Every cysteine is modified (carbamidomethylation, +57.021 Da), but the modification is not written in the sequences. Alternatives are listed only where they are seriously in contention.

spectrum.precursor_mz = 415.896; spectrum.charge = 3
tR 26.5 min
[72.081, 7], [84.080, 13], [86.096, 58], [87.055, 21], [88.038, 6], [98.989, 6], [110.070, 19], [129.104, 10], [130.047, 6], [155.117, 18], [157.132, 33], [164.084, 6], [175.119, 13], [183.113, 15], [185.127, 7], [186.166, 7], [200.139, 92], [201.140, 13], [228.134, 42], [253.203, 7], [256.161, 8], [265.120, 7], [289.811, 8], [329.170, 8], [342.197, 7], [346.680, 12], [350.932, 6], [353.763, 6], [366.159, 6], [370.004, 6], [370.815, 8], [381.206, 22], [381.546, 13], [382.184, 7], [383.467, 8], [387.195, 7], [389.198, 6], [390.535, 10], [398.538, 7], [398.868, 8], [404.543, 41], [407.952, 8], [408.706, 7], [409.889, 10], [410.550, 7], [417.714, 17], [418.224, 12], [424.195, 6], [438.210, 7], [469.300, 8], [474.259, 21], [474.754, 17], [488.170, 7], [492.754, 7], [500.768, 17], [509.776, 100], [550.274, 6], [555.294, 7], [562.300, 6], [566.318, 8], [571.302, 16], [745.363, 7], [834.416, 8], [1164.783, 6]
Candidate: NIAIAAHVDHGK (confident)
Molecular formula: C54H88N18O16; Cleavages seen: 6 of 11; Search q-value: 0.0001; Source protein: Elongation factor 2 (tef2, I3R1H0); Location: 23-34; Precursor neutral mass: 1244.666 Da; Stretches of unproven order: V8-K12
Matched peaks:
[72.081, 7] (immonium V), [84.080, 13] (immonium K-NH3), [86.096, 58] (immonium L/I), [87.055, 21] (a1), [88.038, 6] (immonium D), [98.989, 6] (n/a), [110.070, 19] (immonium H), [129.104, 10] (y1-H2O), [130.047, 6] (n/a), [155.117, 18] (n/a), [157.132, 33] (int(IA-CO)), [164.084, 6] (n/a), [175.119, 13] (n/a), [183.113, 15] (n/a), [185.127, 7] (int(IA)), [186.166, 7] (n/a), [200.139, 92] (a2), [201.140, 13] (n/a), [228.134, 42] (b2), [253.203, 7] (n/a), [256.161, 8] (n/a), [265.120, 7] (n/a), [289.811, 8] (n/a), [329.170, 8] (n/a), [342.197, 7] (n/a), [346.680, 12] (y6^2+), [350.932, 6] (n/a), [353.763, 6] (n/a), [366.159, 6] (n/a), [370.004, 6] (n/a), [370.815, 8] (n/a), [381.206, 22] (n/a), [381.546, 13] (n/a), [382.184, 7] (n/a), [383.467, 8] (n/a), [387.195, 7] (n/a), [389.198, 6] (n/a), [390.535, 10] (n/a), [398.538, 7] (n/a), [398.868, 8] (n/a), [404.543, 41] (n/a), [407.952, 8] (n/a), [408.706, 7] (y8-H2O^2+), [409.889, 10] (parent-H2O^3+), [410.550, 7] (n/a), [417.714, 17] (y8^2+), [418.224, 12] (n/a), [424.195, 6] (n/a), [438.210, 7] (y4-H2O), [469.300, 8] (n/a), [474.259, 21] (y9^2+), [474.754, 17] (n/a), [488.170, 7] (n/a), [492.754, 7] (n/a), [500.768, 17] (y10-H2O^2+), [509.776, 100] (y10^2+), [550.274, 6] (n/a), [555.294, 7] (y5), [562.300, 6] (n/a), [566.318, 8] (y11^2+), [571.302, 16] (n/a), [745.363, 7] (y7-H2O), [834.416, 8] (y8), [1164.783, 6] (n/a)

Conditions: The sample under study is from Haloferax mediterranei ATCC 33500. Sample conditions: strain: R-4 (ATCC 33500); material: membrane fraction (detergent micelles); genotype: wild type; treatment: anaerobic with 50 mM nitrate (denitrifying); time: 6 days anaerobic incubation; medium: 20% salt water with 0.5% yeast extract; extract: Triton X-100 solubilised membrane proteins; method: reversed-phase peptide LC, positive ESI QTOF, Auto MS/MS. Protein digestion was performed with trypsin. The spectra were recorded with CID fragmentation.